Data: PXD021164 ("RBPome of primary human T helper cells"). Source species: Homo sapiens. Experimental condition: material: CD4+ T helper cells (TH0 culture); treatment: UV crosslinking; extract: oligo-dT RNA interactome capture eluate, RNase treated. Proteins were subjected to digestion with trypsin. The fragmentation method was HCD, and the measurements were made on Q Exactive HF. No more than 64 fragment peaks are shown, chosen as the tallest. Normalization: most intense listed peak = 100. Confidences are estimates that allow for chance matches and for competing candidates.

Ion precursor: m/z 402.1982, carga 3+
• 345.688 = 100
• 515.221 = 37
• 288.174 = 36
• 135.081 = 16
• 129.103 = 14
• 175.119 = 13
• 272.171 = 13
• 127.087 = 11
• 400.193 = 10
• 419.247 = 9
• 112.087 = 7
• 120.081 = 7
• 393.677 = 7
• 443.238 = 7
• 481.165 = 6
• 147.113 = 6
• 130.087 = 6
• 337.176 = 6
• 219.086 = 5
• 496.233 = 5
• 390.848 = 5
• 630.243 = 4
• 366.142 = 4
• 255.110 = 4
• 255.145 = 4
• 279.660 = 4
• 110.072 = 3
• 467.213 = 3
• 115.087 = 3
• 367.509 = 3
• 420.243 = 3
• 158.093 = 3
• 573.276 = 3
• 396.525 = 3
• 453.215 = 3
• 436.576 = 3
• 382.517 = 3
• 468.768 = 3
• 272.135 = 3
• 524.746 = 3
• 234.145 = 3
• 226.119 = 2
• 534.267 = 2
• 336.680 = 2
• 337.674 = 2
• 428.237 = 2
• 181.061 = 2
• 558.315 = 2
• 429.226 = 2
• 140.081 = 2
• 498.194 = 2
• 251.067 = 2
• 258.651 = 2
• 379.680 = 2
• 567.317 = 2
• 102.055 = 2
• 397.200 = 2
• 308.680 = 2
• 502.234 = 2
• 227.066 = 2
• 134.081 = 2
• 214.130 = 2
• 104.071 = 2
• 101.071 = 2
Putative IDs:
1) [Carbamidomethyl]-RADDDRFPR: favoured
2) RAD[Carbamidomethyl]DDRFPR: outside chance
Source protein: Eukaryotic translation initiation factor 3 subunit A (EIF3A, Q14152)
Location: 1151-1159
Observed mass: 1203.573 Da
Matched peaks for the leading candidate: 112.09 is Imm-R-NH3 | 120.08 is Imm-F | 134.08 is b2-H2O(2+) | 158.09 is y1-NH3 | 175.12 is y1 | 214.13 is b1 | 255.15 is y2-NH3 | 272.14 is int DR | 272.17 is y2 | 279.66 is y4-NH3(2+) | 288.17 is y4(2+) | 336.68 is y5-H2O(2+) | 337.18 is y5-NH3(2+) | 345.69 is y5(2+) | 393.68 is b6(2+) | 396.53 is prec-NH3(3+) | 400.19 is b3 | 467.21 is b7(2+) | 496.23 is y8(2+) | 498.19 is b4-NH3 | 515.22 is b4 | 558.32 is y4-NH3 | 630.24 is b5